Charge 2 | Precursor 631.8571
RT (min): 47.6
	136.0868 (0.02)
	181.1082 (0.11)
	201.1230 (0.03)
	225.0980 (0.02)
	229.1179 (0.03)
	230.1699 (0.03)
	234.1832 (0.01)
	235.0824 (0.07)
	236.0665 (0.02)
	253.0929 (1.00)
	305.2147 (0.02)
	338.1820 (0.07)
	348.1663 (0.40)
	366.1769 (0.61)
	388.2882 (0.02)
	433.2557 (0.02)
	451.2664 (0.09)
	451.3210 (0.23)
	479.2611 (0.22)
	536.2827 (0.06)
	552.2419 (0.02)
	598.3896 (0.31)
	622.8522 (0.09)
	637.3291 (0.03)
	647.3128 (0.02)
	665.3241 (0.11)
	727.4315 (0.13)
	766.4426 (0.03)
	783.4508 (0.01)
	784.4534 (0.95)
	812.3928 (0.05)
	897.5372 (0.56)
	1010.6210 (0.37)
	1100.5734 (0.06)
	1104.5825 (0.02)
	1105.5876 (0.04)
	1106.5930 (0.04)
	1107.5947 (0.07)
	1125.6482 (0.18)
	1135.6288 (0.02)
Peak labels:
b(2): 253.0929
y(4): 784.4534
b(3): 366.1769
y(5): 897.5372
b(3)-H2O: 348.1663
y(6): 1010.6210
y(2): 598.3896
y(1): 451.3210
b(4): 479.2611
y(7): 1125.6482
y(3): 727.4315
b(6): 665.3241
a(4): 451.2664
parent-H2O 2+: 622.8522
a(3): 338.1820
b(2)-H2O: 235.0824
b(5): 536.2827
b(7): 812.3928
y(4)-H2O: 766.4426
internal-DI-CO: 201.1230
internal-DI: 229.1179
a(6): 637.3291
cleaved tag: 305.2147
b(6)-H2O: 647.3128
a(2): 225.0980
Match: HDIIGEFK(tmtpro), probability 0.99
Molecular formula: C52[13C]7H92N12[15N]2O16; Theoretical neutral mass: 1261.6991 Da; Error: +0.4 ppm; Backbone bonds with an ion: 7 of 7; Neutral mass: 1261.700 Da; Residues the ladder does not order: none

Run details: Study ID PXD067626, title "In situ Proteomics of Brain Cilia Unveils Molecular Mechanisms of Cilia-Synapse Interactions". The sample was sourced from Mus musculus. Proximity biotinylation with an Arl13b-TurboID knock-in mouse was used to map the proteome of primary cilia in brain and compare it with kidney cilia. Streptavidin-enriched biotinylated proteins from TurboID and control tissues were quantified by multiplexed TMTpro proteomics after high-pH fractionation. Conditions of this sample: extract: streptavidin-enriched biotinylated proteins; fraction: fraction 4. The sample was digested using trypsin. Fragmented by HCD.